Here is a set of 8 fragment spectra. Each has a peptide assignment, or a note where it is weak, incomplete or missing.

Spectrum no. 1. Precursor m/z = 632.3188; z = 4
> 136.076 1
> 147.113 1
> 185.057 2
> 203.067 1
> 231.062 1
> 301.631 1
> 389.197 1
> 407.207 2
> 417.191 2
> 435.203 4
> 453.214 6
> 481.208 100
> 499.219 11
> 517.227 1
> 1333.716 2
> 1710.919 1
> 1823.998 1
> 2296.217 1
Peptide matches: {"DDSFTHLYTLIVRPDNTYEVK": 0.90}
Peaks accounted for:
* 136.076 = imm(Y)
* 147.113 = y1
* 203.067 = a2
* 231.062 = b2
* 481.208 = b8-H2O++
* 1333.716 = y11
* 1710.919 = y14
* 1823.998 = y15
* 2296.217 = y19

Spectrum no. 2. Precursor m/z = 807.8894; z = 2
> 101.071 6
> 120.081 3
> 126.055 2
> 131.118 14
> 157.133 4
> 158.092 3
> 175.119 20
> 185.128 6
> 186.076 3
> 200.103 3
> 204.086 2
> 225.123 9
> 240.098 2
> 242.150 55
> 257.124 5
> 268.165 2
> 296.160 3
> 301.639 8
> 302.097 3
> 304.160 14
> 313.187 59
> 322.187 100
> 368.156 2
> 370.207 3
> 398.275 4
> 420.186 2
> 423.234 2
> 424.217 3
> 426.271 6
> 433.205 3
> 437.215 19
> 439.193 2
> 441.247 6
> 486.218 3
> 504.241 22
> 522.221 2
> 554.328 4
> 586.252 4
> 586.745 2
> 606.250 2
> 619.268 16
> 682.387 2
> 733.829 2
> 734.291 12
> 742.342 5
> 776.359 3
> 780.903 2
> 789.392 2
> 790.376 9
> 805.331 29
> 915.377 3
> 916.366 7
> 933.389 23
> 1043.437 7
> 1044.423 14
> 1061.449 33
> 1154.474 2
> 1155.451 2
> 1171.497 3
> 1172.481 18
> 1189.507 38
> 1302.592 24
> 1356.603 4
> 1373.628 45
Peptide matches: {"IQALQQQADDAEER": 0.99}
Peaks accounted for:
* 101.071 = imm(Q)
* 157.133 = internal-AL-CO
* 158.092 = y1-NH3
* 175.119 = y1
* 185.128 = internal-AL
* 200.103 = internal-QA
* 225.123 = b2-NH3
* 242.150 = b2
* 257.124 = internal-QQ
* 296.160 = b3-NH3
* 302.097 = internal-ADD
* 304.160 = y2
* 313.187 = b3
* 370.207 = internal-LQQ
* 398.275 = a4
* 426.271 = b4
* 433.205 = y3
* 441.247 = internal-QALQ
* 504.241 = y4
* 522.221 = y9-H2O++
* 554.328 = b5
* 586.252 = y10-H2O++
* 586.745 = y10-NH3++
* 619.268 = y5
* 682.387 = b6
* 734.291 = y6
* 742.342 = y13-H2O++
* 805.331 = y7
* 915.377 = y8-H2O
* 916.366 = y8-NH3
* 933.389 = y8
* 1043.437 = y9-H2O
* 1044.423 = y9-NH3
* 1061.449 = y9
* 1171.497 = y10-H2O
* 1172.481 = y10-NH3
* 1189.507 = y10
* 1302.592 = y11
* 1356.603 = y12-NH3
* 1373.628 = y12

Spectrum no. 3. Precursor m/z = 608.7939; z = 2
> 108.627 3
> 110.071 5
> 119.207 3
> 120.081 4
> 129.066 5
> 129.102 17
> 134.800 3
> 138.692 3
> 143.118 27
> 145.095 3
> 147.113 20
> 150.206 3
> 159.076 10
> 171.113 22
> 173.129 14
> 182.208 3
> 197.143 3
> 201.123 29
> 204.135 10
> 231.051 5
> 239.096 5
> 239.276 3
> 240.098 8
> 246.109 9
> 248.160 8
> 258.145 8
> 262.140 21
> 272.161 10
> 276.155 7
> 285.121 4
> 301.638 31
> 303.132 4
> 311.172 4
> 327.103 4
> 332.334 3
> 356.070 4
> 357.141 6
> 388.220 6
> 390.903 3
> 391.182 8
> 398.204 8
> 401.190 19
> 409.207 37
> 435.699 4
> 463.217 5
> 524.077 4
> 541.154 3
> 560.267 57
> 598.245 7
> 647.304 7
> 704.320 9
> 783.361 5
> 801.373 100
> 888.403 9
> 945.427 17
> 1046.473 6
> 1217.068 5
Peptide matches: {"GLTGSPGSPGSDGK": 0.99}
Peaks accounted for:
* 129.102 = y1-H2O
* 143.118 = a2
* 147.113 = y1
* 159.076 = internal-TG
* 171.113 = b2
* 204.135 = y2
* 246.109 = internal-TGS
* 272.161 = b3
* 311.172 = b4-H2O
* 357.141 = internal-PGSD
* 398.204 = b5-H2O
* 401.190 = y9++
* 435.699 = y10-H2O++
* 463.217 = y5
* 560.267 = y6
* 647.304 = y7
* 704.320 = y8
* 783.361 = y9-H2O
* 801.373 = y9
* 888.403 = y10
* 945.427 = y11
* 1046.473 = y12

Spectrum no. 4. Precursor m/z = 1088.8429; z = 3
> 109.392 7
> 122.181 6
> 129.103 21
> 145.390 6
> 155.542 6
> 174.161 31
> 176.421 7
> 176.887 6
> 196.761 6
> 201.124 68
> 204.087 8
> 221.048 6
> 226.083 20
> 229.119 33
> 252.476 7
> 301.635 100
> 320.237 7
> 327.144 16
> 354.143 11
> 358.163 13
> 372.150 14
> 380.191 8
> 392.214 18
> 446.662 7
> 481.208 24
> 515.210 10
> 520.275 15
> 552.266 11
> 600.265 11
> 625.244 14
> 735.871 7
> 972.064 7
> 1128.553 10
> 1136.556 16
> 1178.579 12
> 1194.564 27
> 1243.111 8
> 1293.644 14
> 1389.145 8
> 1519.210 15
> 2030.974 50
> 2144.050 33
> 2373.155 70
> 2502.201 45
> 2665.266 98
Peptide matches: {"DIENQYETQITQIEHEVSSSGQEVQSSAK": 0.90}
Peaks accounted for:
* 129.103 = y1-H2O
* 201.124 = a2
* 229.119 = b2
* 354.143 = internal-ENQ-H2O
* 358.163 = b3
* 372.150 = internal-ENQ
* 392.214 = y4
* 520.275 = y5
* 600.265 = b5
* 1136.556 = y21++
* 1178.579 = y22-NH3++
* 1194.564 = y12
* 1293.644 = y13
* 2030.974 = y19
* 2144.050 = y20
* 2373.155 = y22
* 2502.201 = y23
* 2665.266 = y24

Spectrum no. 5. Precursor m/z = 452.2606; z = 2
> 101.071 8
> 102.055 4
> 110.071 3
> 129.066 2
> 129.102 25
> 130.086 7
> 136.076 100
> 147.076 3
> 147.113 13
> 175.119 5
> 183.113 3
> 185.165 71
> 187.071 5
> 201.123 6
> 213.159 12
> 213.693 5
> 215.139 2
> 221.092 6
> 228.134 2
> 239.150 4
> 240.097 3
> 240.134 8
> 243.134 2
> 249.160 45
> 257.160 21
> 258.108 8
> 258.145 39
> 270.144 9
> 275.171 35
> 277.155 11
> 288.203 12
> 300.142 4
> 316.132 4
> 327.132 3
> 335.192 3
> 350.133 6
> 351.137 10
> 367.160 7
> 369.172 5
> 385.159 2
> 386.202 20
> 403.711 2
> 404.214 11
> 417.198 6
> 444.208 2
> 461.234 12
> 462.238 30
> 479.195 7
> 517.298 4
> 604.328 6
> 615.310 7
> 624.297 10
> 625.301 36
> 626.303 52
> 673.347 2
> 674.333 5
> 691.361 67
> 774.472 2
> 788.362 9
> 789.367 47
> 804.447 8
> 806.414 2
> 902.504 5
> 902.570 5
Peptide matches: {"VISSIEQK": 0.99}
Peaks accounted for:
* 101.071 = imm(Q)
* 102.055 = imm(E)
* 129.102 = y1-H2O
* 130.086 = y1-NH3
* 147.113 = y1
* 185.165 = a2
* 213.159 = b2
* 257.160 = y2-H2O
* 258.145 = y2-NH3
* 275.171 = y2
* 386.202 = y3-H2O
* 404.214 = y3
* 417.198 = internal-SSIE
* 517.298 = y4
* 604.328 = y5
* 673.347 = y6-H2O
* 674.333 = y6-NH3
* 691.361 = y6
* 804.447 = y7

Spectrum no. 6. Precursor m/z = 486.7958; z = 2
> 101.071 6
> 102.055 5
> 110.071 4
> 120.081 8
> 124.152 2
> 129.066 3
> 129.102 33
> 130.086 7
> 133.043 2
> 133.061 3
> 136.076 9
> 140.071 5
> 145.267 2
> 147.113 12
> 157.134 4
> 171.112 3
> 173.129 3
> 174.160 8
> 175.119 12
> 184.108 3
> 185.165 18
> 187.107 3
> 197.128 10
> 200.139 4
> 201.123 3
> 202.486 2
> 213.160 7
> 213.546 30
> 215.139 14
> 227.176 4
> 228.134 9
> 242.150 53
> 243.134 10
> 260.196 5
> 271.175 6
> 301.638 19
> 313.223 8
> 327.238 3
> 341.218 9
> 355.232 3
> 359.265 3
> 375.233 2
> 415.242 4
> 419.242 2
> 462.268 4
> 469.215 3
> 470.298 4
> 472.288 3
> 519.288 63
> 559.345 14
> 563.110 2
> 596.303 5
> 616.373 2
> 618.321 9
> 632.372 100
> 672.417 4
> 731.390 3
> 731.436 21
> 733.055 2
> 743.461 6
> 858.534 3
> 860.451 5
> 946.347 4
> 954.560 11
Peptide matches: {"GALVLGSSLR": 0.95}
Peaks accounted for:
* 101.071 = a2
* 129.066 = b2
* 171.112 = internal-LG
* 173.129 = internal-SL-CO
* 175.119 = y1
* 185.165 = internal-LV-CO
* 201.123 = internal-SL
* 213.160 = internal-LV
* 242.150 = b3
* 271.175 = y2-NH3
* 313.223 = a4
* 341.218 = b4
* 375.233 = y3
* 462.268 = y4
* 519.288 = y5
* 632.372 = y6
* 731.436 = y7

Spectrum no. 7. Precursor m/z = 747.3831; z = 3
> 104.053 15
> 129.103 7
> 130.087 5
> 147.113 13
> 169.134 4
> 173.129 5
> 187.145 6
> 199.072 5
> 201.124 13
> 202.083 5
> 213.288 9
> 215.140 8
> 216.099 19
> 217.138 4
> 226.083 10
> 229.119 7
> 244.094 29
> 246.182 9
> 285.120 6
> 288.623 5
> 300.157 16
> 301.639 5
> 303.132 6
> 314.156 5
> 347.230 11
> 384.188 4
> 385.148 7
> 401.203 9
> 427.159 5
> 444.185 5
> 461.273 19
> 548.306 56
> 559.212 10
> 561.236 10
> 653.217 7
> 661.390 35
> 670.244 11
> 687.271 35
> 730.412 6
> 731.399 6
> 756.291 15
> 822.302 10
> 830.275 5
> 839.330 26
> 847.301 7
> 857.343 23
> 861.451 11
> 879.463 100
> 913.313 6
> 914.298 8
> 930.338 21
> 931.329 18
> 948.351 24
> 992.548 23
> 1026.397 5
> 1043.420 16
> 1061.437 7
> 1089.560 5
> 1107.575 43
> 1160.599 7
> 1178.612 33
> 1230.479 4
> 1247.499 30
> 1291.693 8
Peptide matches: unassigned

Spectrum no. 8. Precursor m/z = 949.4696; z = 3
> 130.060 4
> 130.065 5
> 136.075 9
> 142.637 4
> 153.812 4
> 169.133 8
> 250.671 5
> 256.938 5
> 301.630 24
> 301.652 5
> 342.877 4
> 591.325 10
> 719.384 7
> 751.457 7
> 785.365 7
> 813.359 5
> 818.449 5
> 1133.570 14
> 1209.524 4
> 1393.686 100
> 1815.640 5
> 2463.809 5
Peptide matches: {"AYYNGISLFNNPVPYWEVQPATFR": 0.60, "none of these": 0.40}
Peaks accounted for:
* 136.075 = imm(Y)
* 591.325 = y5
* 719.384 = y6
* 818.449 = y7
* 1133.570 = y9
* 1393.686 = y11

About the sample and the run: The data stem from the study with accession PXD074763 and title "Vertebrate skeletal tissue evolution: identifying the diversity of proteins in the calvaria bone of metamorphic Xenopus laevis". The specimen is from Xenopus laevis. The study characterises the protein composition of calvaria (frontoparietal) bone from metamorphic Xenopus laevis tadpoles, to compare variation between sister proteins produced by gene duplication. Bone matrix proteins were extracted sequentially with guanidine (E1) and then EDTA (E2) and analysed by shotgun proteomics. Digestion was done with trypsin. Data acquired on Q Exactive HF-X. Where isotope peaks gave a fragment's charge, it was converted to its singly charged m/z.